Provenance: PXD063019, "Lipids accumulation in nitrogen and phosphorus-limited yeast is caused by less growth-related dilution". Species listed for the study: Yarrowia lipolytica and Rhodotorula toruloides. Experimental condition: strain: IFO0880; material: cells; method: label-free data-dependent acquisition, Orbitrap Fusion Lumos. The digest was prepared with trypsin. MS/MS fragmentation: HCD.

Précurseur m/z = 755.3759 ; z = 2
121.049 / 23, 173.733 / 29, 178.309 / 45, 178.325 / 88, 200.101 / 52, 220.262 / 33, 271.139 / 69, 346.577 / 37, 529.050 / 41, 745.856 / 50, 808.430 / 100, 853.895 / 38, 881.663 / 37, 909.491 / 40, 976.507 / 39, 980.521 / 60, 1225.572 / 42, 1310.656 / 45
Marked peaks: 808.430 is y7, 909.491 is y8, 980.521 is y9, 1310.656 is y12, 200.101 is b2, 271.139 is b3
ID: AQAMQATPQELGHK
Confidence: very likely
Mods: none | Molecular formula: C63H104N20O21S | Theoretical neutral mass: 1508.7406 Da | Mass error: -2.2 ppm | Bond coverage: 5 of 13 | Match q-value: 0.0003 | Neutral mass: 1508.737 Da | Order not fixed by the main ion series: A1-Q2, M4-Q5, P8-K14